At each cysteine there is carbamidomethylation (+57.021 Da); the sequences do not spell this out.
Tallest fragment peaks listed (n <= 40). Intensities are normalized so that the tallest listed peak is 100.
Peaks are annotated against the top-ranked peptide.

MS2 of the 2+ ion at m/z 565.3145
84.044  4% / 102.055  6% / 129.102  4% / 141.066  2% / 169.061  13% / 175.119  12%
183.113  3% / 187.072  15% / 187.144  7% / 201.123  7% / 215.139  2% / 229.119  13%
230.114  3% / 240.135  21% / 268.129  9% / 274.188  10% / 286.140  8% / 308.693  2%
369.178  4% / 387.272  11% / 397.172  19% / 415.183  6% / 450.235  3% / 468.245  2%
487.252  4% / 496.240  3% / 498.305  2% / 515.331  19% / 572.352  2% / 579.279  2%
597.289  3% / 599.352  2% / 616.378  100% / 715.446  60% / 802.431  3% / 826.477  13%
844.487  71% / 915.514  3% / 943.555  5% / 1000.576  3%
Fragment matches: 84.04: immonium E-H2O; 102.06: a1; 169.06: b2-H2O; 175.12: y1; 183.11: int. VT-H2O; 187.07: b2; 201.12: int. VT; 229.12: int. VE; 230.11: int. TQ; 268.13: b3-H2O; 274.19: y2; 286.14: b3; 308.69: y5++; 387.27: y3; 397.17: b4-H2O; 415.18: b4; 496.24: b5-H2O; 498.31: y4-NH3; 515.33: y4; 597.29: b6-H2O; 599.35: y5-NH3; 616.38: y5; 715.45: y6; 826.48: y7-H2O; 844.49: y7; 943.56: y8; 1000.58: y9
Rank 1: EGVEVTQIVR
Reliability: 0.99
Next best: nothing close
Modifications: none
Elemental formula: C48H84N14O17
Calculated monoisotopic mass: 1128.6139 Da
Bonds covered: 9 of 9
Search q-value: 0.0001
From protein: Large ribosomal subunit protein uL5c (KIW84_033537, A0A9D4XXV9)
Taxon: Pisum sativum

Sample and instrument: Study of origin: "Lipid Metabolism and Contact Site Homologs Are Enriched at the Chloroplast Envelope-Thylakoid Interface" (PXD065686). Taxon: Lathyrus oleraceus. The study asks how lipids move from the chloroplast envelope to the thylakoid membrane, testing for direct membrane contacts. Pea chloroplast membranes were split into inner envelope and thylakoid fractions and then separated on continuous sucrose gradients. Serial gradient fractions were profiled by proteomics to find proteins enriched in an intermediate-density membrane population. Sample conditions: material: chloroplast membrane fraction; extract: sucrose gradient membrane fraction, in-gel tryptic digest. The proteins were cleaved with trypsin. Note that the instrument was Orbitrap Eclipse.